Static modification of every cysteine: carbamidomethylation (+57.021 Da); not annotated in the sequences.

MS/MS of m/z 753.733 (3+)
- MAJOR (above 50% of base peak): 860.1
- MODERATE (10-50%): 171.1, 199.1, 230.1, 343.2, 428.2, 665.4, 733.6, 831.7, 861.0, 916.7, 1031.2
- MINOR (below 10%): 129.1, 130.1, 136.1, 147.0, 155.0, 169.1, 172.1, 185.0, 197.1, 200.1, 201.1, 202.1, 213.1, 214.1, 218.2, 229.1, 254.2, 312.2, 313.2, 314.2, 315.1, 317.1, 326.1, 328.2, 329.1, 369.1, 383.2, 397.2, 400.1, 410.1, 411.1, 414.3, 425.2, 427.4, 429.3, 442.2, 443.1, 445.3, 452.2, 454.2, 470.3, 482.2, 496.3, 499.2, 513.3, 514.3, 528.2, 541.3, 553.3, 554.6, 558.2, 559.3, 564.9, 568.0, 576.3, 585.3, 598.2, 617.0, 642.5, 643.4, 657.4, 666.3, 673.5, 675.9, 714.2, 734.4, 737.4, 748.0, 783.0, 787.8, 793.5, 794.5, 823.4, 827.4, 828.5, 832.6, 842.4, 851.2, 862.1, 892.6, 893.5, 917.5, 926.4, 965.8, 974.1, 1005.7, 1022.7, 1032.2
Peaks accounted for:
147.0,y1 +K
218.2,y2 +A
317.1,y3 +V
445.3,y4 +Q
665.4,y6 +GY
793.5,y7 +K
892.6,y8 +V
1005.7,y9 +I
733.6,y13++
783.0,y14++ +V
831.7,y15++ +P
860.1,y16++ +G
916.7,y17++ +I
974.1,y18++ +D
1031.2,y19++ +N
199.1,b2 +VV
428.2,b4 +ND
541.3,b5 +I
129.1,y1-H2O
171.1,a2
136.1,imm(Y)
429.3,b4 iso1
666.3,y6 iso1
893.5,y8 iso1
Candidate sequences:
1. VVNDIGPVDTDEIVKGYQVAK 99%
Mods: none | Elemental formula: C100H163N25O34 | Theoretical neutral mass: 2258.1794 Da | Share of listed intensity explained: 56% | Cleavages seen: 15 of 20 | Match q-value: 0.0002 | Neutral mass: 2258.177 Da | Order taken from the database: D9-E12, G16-Y17

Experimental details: The study's record names Rhizobium sp. Leaf68 and Sphingomonas sp. Leaf257. Digestion: trypsin. Tandem mass spectra were obtained on Orbitrap Fusion by means of HCD fragmentation. Fragment m/z values are accurate only to about 0.5.